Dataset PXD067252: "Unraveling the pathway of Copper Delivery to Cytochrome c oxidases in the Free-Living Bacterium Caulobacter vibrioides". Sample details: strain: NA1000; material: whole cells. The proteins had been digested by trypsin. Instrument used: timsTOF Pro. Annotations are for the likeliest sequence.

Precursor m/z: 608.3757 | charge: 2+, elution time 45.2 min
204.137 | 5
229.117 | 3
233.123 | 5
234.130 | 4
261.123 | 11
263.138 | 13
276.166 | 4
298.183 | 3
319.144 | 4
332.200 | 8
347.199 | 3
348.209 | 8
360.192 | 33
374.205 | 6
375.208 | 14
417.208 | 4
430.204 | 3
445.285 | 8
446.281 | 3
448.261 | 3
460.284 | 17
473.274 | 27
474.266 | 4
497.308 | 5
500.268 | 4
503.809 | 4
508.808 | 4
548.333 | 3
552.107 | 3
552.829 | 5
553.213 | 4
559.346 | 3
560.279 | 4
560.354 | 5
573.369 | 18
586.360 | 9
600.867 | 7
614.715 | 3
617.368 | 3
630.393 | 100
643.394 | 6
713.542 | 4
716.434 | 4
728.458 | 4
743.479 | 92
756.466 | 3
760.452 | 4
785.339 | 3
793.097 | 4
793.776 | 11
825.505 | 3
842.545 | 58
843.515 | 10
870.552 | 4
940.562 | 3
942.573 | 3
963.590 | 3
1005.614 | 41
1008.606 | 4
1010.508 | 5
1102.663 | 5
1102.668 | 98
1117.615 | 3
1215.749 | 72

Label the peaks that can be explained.
- y(2), 276.166
- y(3), 347.199
- y(4), 460.284
- y(5), 573.369
- y(6), 630.393
- y(7), 743.479
- y(8), 842.545
- y(9), 1005.614
- y(10), 1102.663
- b(3), 374.205
- b(4), 473.274
- b(5), 586.360
- b(6), 643.394
- b(7), 756.466
- y(8)-NH3, 825.505
- precursor, 1215.749
- int PY, 261.123
- int YV, 263.138
- int PYV, 360.192

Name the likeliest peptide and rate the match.
IPYVLGLIATR
Probability correct: 0.99